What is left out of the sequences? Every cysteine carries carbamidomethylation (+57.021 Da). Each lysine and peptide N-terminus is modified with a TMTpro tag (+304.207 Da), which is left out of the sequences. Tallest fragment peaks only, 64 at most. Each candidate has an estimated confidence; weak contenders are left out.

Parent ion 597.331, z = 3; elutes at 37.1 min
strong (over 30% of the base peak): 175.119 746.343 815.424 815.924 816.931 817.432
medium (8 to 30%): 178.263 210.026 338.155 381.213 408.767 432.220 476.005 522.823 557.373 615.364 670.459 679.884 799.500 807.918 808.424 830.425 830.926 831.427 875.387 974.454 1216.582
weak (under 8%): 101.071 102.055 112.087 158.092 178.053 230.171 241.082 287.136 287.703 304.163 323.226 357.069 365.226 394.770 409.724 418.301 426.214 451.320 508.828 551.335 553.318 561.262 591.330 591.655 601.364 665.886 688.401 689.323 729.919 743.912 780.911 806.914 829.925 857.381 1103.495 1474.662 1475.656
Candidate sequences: {"LRLEVEGQEQER": "confident"}
Modifications: only the fixed ones; Chemical formula: C69[13C]7H129N21[15N]2O26; Bond coverage: 11 of 11; Organism: Mus musculus
Ions assigned:
- 101.071: imm Q
- 102.055: imm E
- 112.087: imm R-17
- 158.092: y1-17
- 175.119: y1
- 287.136: y2-17
- 287.703: b2(2+)
- 304.163: y2
- 408.767: b4(2+)
- 418.301: b1
- 432.220: y3
- 522.823: b6(2+)
- 551.335: b7(2+)
- 557.373: b2-17
- 561.262: y4
- 591.330: prec-18(3+)
- 591.655: prec-17(3+)
- 615.364: b8(2+)
- 670.459: b3-17
- 679.884: b9(2+)
- 689.323: y5
- 743.912: b10(2+)
- 746.343: y6
- 799.500: b4-17
- 857.381: y7-18
- 875.387: y7
- 974.454: y8
- 1103.495: y9
- 1216.582: y10

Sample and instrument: The sample material stems from Mus musculus. Protein cleavage by trypsin. Mass spectrometer Orbitrap Fusion Lumos, fragmentation HCD.